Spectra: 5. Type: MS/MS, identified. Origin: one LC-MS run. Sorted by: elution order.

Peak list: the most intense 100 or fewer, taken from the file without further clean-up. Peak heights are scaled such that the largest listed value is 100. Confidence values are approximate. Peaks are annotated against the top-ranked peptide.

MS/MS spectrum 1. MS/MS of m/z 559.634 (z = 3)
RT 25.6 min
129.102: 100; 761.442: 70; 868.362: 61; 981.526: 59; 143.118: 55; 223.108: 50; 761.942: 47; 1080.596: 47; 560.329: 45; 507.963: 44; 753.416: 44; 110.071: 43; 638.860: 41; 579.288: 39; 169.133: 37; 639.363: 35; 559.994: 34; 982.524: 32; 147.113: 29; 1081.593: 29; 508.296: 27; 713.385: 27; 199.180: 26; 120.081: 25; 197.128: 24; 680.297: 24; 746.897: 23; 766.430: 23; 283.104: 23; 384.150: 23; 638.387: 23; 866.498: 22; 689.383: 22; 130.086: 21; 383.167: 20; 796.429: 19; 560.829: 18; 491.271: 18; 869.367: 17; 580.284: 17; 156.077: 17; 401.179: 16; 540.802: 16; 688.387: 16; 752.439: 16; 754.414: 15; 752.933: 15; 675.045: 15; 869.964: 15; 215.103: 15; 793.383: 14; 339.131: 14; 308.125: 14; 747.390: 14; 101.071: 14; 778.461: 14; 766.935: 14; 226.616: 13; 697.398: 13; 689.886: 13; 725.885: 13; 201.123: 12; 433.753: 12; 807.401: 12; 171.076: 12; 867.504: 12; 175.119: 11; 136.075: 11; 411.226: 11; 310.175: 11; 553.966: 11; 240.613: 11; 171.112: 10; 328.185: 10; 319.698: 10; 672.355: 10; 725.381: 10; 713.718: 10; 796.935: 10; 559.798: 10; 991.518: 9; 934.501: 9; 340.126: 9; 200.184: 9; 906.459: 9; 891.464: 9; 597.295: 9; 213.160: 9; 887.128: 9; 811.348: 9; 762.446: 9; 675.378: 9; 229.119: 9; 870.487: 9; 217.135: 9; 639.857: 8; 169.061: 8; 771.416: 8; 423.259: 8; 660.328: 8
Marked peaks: 101.071 = a1 | 129.102 = y1-H2O | 130.086 = y1-NH3 | 136.075 = imm(Y) | 147.113 = y1 | 169.061 = b2-NH3 | 283.104 = b3-NH3 | 310.175 = y2 | 319.698 = y5 2+ | 328.185 = VDL internal | 383.167 = b4-H2O | 384.150 = b4-NH3 | 401.179 = b4 | 411.226 = PVVD internal | 423.259 = y3 | 433.753 = y7 2+ | 491.271 = y8 2+ | 540.802 = y9 2+ | 553.966 = precursor-NH3 3+ | 579.288 = b6-H2O | 597.295 = b6 | 638.387 = y5 | 638.860 = y11 2+ | 639.363 = y11 2+ 13C | 689.383 = y12 2+ | 689.886 = y12 2+ 13C | 753.416 = y6 | 754.414 = y6 13C | 793.383 = b8-H2O | 866.498 = y7 | 867.504 = y7 13C | 906.459 = b9-H2O | 981.526 = y8 | 982.524 = y8 13C | 1080.596 = y9 | 1081.593 = y9 13C
Putative peptide: QGNTPVVDLDSKLYK (very high)

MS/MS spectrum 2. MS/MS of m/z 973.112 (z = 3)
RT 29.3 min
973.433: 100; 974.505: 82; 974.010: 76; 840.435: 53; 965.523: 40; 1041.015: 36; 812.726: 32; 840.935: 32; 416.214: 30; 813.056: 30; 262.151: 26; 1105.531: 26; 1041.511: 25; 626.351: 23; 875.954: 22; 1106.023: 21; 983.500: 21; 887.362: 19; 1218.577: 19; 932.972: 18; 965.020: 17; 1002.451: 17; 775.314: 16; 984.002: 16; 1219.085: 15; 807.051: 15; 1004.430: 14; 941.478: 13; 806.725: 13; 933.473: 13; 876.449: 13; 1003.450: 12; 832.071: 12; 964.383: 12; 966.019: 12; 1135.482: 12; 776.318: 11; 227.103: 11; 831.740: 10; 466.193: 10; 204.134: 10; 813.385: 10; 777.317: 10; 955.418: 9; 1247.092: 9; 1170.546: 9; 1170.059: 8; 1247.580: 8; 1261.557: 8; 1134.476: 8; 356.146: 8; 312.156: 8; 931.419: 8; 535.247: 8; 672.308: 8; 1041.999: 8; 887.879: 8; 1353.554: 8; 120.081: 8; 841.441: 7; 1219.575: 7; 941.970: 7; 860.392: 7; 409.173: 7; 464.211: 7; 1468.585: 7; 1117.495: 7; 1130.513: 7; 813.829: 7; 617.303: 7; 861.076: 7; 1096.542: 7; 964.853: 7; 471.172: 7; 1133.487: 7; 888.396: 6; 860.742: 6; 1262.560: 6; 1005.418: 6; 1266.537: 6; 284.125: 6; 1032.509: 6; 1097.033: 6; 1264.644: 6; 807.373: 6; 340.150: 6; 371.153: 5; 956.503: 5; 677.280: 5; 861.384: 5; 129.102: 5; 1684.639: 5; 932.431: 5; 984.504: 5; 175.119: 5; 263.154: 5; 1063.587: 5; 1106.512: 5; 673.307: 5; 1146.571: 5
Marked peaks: 175.119 = y1 | 617.303 = y6 | 860.392 = y8 | 931.419 = y9 | 932.431 = y9 13C | 1002.451 = y10 | 1003.450 = y10 13C | 1004.430 = b9 | 1117.495 = b10 | 1130.513 = y11 | 1170.546 = b24-H2O 2+ | 1261.557 = y12 | 1262.560 = y12 13C
Putative peptide: EASEHGYMVITGGGPGIMQAANEGAGEQR (high)
Probable second peptide in the scan: GDFGTDSMMNICHASDSR, 2+, precursor 972.39. Ions: 262.151 = y2 | 464.211 = y4 | 535.247 = y5 | 672.308 = y6 | 775.314 = y7 | 888.396 = y8 | 1133.487 = y10

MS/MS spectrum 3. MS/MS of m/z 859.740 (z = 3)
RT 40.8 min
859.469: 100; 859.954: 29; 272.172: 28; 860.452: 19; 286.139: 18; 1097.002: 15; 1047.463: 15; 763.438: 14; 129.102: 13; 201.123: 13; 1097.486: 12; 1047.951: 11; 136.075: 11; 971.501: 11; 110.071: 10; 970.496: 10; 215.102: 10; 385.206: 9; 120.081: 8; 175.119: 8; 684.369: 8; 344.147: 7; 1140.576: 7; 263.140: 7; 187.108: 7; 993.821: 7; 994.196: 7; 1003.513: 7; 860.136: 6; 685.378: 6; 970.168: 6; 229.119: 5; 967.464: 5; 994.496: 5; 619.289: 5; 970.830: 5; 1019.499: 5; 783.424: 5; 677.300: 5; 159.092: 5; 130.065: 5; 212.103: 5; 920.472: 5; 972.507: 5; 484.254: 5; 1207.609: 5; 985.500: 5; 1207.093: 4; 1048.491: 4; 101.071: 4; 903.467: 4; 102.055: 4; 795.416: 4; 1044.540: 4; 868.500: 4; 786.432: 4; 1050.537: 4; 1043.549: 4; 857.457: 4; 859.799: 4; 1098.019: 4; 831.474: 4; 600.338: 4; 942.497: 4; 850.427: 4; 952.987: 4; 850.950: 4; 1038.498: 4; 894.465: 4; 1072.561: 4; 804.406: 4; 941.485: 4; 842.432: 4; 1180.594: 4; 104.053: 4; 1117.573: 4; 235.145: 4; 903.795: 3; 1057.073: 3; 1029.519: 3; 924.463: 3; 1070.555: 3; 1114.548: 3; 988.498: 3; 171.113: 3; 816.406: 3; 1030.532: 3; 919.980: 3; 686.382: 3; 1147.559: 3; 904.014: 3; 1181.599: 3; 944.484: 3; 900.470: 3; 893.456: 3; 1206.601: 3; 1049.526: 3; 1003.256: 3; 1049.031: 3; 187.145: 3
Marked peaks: 102.055 = imm(E) | 110.071 = imm(H) | 120.081 = imm(F) | 159.092 = imm(W) | 175.119 = y1 | 187.108 = a2 | 215.102 = b2 | 272.172 = y2 | 286.139 = b3 | 385.206 = b4 | 600.338 = y5 | 786.432 = y6 | 857.457 = y7 | 967.464 = y16 2+ | 1043.549 = y8 | 1047.463 = y18 2+ | 1097.002 = y19 2+ | 1180.594 = y9 | 1181.599 = y9 13C
Putative peptide: DVAVVGCSTDSEFSHWAWINTPR (high)

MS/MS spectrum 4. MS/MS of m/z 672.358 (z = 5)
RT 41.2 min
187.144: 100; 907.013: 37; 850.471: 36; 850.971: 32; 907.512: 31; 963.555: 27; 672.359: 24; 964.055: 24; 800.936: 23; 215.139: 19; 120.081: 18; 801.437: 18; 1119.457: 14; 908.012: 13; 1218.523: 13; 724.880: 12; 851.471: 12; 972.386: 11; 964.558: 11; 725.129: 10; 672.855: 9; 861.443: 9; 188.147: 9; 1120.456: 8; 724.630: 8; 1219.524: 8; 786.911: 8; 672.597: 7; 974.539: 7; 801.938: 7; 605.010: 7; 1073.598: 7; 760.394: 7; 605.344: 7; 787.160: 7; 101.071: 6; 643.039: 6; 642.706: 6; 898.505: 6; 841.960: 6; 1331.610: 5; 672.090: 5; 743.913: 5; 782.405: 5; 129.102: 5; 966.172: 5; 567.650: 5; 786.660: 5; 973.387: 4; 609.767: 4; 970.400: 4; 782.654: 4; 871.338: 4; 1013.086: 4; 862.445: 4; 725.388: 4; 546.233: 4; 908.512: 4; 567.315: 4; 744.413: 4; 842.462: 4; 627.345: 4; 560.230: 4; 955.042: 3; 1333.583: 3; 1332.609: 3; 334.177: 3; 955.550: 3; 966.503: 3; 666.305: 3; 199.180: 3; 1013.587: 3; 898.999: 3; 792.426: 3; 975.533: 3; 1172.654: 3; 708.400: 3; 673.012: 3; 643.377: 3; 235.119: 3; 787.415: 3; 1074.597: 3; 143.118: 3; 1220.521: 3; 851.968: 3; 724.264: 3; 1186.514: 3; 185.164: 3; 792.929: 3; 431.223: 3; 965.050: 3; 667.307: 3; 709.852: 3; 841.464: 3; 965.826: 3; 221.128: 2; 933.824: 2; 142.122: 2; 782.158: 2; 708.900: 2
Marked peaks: 120.081 = imm(F) | 129.102 = y1-H2O | 187.144 = a2 | 188.147 = a2 13C | 215.139 = b2 | 235.119 = PH internal | 431.223 = y8 2+ | 567.315 = y16 3+ | 567.650 = y16 3+ 13C | 605.010 = y17 3+ | 605.344 = y17 3+ 13C | 642.706 = y18 3+ | 643.039 = y18 3+ 13C | 643.377 = y18 3+ 13C2 | 672.359 = precursor 5+ | 708.400 = y13 2+ | 708.900 = y13 2+ 13C | 743.913 = y14 2+ | 744.413 = y14 2+ 13C | 760.394 = y7 | 792.426 = y15-NH3 2+ | 792.929 = y15-NH3 2+ 13C | 800.936 = y15 2+ | 801.437 = y15 2+ 13C | 801.938 = y15 2+ 13C2 | 841.464 = y16-H2O 2+ | 841.960 = y16-NH3 2+ | 842.462 = y16-NH3 2+ 13C | 850.471 = y16 2+ | 850.971 = y16 2+ 13C | 851.471 = y16 2+ 13C2 | 851.968 = y16 2+ 13C3 | 861.443 = y8 | 862.445 = y8 13C | 898.505 = y17-NH3 2+ | 898.999 = y17-NH3 2+ 13C | 907.013 = y17 2+ | 907.512 = y17 2+ 13C | 908.012 = y17 2+ 13C2 | 908.512 = y17 2+ 13C3 | 955.042 = y18-NH3 2+ | 955.550 = y18-NH3 2+ 13C | 963.555 = y18 2+ | 964.055 = y18 2+ 13C | 964.558 = y18 2+ 13C2 | 965.826 = y27 3+ | 1013.086 = y19 2+ | 1013.587 = y19 2+ 13C | 1073.598 = y10 | 1074.597 = y10 13C | 1172.654 = y11 | 1186.514 = b11 | 1333.583 = b12
Putative peptide: TIFTPHVDCGDFVIIVNADKVVLTGNKENAK (very high)

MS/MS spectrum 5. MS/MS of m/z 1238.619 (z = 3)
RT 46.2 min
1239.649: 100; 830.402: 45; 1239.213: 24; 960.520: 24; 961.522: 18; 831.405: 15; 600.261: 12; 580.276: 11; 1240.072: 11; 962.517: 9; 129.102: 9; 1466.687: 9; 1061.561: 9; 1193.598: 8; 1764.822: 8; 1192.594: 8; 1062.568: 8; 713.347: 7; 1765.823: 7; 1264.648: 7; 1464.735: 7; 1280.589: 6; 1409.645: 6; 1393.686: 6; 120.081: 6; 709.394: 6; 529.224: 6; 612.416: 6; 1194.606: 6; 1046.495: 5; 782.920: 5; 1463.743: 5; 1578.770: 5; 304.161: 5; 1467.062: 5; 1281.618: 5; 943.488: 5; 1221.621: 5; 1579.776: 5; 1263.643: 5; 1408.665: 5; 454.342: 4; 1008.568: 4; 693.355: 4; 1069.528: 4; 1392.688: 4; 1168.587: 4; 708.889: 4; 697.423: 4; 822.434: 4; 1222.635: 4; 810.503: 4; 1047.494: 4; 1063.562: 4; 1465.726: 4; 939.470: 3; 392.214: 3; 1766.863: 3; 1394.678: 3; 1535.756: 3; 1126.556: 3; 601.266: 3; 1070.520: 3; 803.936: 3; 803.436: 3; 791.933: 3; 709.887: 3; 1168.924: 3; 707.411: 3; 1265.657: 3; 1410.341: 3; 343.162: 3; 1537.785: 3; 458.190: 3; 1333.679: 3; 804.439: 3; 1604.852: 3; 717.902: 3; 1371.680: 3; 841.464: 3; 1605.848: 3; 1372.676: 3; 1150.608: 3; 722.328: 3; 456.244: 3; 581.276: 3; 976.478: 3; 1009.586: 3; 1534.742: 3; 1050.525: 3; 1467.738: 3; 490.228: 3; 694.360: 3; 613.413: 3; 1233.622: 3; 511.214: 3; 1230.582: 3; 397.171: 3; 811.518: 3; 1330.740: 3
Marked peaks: 120.081 = imm(F) | 129.102 = y1-H2O | 343.162 = AAEA internal | 392.214 = y4 | 456.244 = EINV internal | 580.276 = y6 | 581.276 = y6 13C | 693.355 = y7 | 694.360 = y7 13C | 697.423 = b6 | 810.503 = b7 | 943.488 = y10-NH3 | 960.520 = y10 | 961.522 = y10 13C | 962.517 = y10 13C2 | 1061.561 = y11 | 1062.568 = y11 13C | 1063.562 = y11 13C2 | 1192.594 = y12 | 1193.598 = y12 13C | 1194.606 = y12 13C2 | 1263.643 = y13 | 1264.648 = y13 13C | 1265.657 = y13 13C2 | 1392.688 = y14 | 1393.686 = y14 13C | 1394.678 = y14 13C2 | 1463.743 = y15 | 1464.735 = y15 13C | 1465.726 = y15 13C2 | 1534.742 = y16 | 1535.756 = y16 13C
Putative peptide: IKEINVLTSTDDGTFANMAGTAAEAMTPGIIGMGTSK (high)

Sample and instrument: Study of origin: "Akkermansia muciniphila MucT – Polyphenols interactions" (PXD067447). Origin (species): Akkermansia muciniphila ATCC BAA-835. Sample conditions: strain: MucT (ATCC BAA-835); material: cells; medium: basal medium; treatment: vehicle control; time: 12 h. The proteins had been digested by trypsin. Fragmentation was carried out by HCD, with Orbitrap Exploris 480 as the instrument.